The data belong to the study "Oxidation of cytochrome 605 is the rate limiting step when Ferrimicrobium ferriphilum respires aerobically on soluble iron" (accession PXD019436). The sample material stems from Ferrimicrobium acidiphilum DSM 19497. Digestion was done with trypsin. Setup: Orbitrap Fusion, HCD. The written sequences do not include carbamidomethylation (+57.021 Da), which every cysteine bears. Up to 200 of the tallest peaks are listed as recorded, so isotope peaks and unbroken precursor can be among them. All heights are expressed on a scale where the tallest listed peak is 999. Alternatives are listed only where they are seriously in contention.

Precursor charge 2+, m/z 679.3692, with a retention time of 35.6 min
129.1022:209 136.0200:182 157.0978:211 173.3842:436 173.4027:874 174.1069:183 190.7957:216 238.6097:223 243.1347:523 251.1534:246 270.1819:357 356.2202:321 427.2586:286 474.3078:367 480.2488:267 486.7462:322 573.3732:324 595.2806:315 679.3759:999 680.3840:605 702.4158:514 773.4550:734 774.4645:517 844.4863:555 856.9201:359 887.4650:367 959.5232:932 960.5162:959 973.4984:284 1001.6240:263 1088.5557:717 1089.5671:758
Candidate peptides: {"GVLEDAAQ[Deamidated]VSVLR": 0.99}
Modified residues: deamidation on Q8 | Elemental formula: C58H100N16O21 | Calculated monoisotopic mass: 1356.7249 Da | Bonds covered: 8 of 12 | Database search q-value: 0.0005 | Residues whose order the peaks leave open: G1-V2, S10-R13
Marked peaks: a2 129.1022; b2 157.0978; b3 270.1819; y4 474.3078; y5 573.3732; p++ 679.3759; y6 702.4158; y7 773.4550; y7 isotope 774.4645; y8 844.4863; y9 959.5232; y10 1088.5557; y10 isotope 1089.5671